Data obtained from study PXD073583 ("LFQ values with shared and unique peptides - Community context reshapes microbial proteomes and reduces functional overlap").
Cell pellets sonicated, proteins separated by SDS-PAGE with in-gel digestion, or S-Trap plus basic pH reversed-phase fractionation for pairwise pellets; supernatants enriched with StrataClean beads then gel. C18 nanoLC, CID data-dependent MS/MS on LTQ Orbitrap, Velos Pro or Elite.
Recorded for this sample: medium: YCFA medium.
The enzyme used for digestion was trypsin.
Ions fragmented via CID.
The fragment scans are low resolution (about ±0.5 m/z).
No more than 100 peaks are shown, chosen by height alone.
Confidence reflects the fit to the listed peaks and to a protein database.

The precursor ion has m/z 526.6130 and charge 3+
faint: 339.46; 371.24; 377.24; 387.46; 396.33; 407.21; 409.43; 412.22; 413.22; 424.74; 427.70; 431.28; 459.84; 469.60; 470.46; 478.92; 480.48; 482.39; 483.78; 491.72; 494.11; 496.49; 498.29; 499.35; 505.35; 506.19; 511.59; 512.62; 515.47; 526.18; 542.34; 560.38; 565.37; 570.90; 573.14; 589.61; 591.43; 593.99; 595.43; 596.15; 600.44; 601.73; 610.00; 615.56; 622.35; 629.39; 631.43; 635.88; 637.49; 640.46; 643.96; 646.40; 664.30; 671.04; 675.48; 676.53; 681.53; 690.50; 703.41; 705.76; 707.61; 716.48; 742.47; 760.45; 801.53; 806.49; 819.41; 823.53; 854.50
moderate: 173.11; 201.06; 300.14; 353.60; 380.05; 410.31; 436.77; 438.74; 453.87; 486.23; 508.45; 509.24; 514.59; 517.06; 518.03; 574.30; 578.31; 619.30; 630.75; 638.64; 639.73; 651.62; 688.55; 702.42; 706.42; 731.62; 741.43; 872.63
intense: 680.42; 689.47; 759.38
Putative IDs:
  SIVMFQIGSEPLEK	99%
Modified residues: none
Elemental formula: C71H116N16O22S
Calculated mass: 1576.8171 Da
Matched intensity: 55%
Cleavages seen: 8 of 13
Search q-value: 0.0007
Protein match: M18 family aminopeptidase (SAMN02745229_02352, A0A1M5ZKM1)
Organism: Butyrivibrio fibrisolvens
Neutral mass: 1576.817 Da
Order taken from the database: S1-I2, S9-E10, P11-K14
Fragment annotation:
| m/z | ion |
|---|---|
| 486.23 | y4 |
| 702.42 | y6 +SE |
| 759.38 | y7 +G |
| 872.63 | y8 +I |
| 436.77 | y8++ |
| 574.30 | y10++ +FQ |
| 639.73 | y11++ +M |
| 689.47 | y12++ +V |
| 201.06 | b2 +SI |
| 300.14 | b3 +V |
| 431.28 | b4 +M |
| 578.31 | b5 +F |
| 706.42 | b6 +Q |
| 819.41 | b7 +I |
| 630.75 | y11-H2O++ |
| 680.42 | y12-H2O++ |
| 413.22 | b4-H2O |
| 173.11 | a2 |
| 703.41 | y6 13C |
| 707.61 | b6 13C |
| 760.45 | y7 13C |